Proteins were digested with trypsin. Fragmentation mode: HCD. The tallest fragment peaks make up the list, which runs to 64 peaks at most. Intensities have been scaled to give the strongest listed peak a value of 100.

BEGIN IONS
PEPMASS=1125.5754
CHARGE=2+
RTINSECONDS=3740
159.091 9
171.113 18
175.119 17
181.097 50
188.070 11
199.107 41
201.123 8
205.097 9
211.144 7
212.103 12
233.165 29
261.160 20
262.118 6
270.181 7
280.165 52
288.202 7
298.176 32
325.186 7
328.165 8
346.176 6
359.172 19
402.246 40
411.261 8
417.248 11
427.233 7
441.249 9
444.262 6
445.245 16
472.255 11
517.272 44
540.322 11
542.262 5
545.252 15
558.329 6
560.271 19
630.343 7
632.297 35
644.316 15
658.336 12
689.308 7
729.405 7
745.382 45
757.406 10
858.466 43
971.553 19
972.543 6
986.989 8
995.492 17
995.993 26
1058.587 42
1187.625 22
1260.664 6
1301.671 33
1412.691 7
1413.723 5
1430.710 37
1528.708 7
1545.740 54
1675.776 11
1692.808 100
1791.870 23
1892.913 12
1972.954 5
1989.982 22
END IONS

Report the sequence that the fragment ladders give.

For the precursor at m/z 1125.5754 in charge state 2+, the neutral mass is 2249.136 Da.

Take water plus a proton (19.018) as the start and read the y series from the C-terminus:
y1 175.119: +156.101 = R
y2 288.202: +113.083 = L/I
y3 402.246: +114.044 = N
y4 517.272: +115.026 = D
y5 632.297: +115.025 = D
y6 745.382: +113.085 = L/I
y7 858.466: +113.084 = L/I
y8 971.553: +113.087 = L/I
y9 1058.587: +87.034 = S
y10 1187.625: +129.038 = E
y11 1301.671: +114.046 = N
y12 1430.710: +129.039 = E
y13 1545.740: +115.030 = D
y14 1692.808: +147.068 = F
y15 1791.870: +99.062 = V
y16 1892.913: +101.043 = T
y17 1989.982: +97.069 = P
Intact peptide (MH+) less the final y ion: 260.16 = a gap that could be F + L/I

From a start of one proton (1.007), the b ions read from the N-terminal end:
b2 261.160: +260.153 = a gap that could be F + L/I
b(n) 558.329: +297.169 = a stretch that the mass alone does not identify

Combined: [gap 260.153]PTVFDENESLLLDDNLR. These steps give only the mass of each gap. L stands for leucine or isoleucine, which have the same mass.

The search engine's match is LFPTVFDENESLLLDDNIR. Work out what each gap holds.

LF weighs 260.152, for the gap of 260.153.
Peptide mass: 2249.122 Da (calculated).

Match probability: 90%
Labelled peaks: 175.12 [y1+ +R], 288.20 [y2+ +I], 402.25 [y3+ +N], 517.27 [y4+ +D], 632.30 [y5+ +D], 745.38 [y6+ +L], 858.47 [y7+ +L], 971.55 [y8+ +L], 1058.59 [y9+ +S], 1187.63 [y10+ +E], 1301.67 [y11+ +N], 1430.71 [y12+ +E], 1545.74 [y13+ +D], 1692.81 [y14+ +F], 1791.87 [y15+ +V], 1892.91 [y16+ +T], 1989.98 [y17+ +P], 995.49 [y17++], 261.16 [b2+ +LF], 558.33 [b5+ +PTV], 1412.69 [y12-H2O+], 1528.71 [y13-NH3+], 1675.78 [y14-NH3+], 1972.95 [y17-NH3+], 441.25 [b4-H2O+], 540.32 [b5-H2O+], 233.17 [a2+], 171.11 [int. PT-CO], 181.10 [int. PT-H2O], 199.11 [int. PT], 201.12 [int. TV], 280.17 [int. PTV-H2O], 298.18 [int. PTV], 328.17 [int. FPT-H2O], 346.18 [int. FPT], 445.25 [int. FPTV], 560.27 [int. PTVFD], 995.99 [y17++ isotope]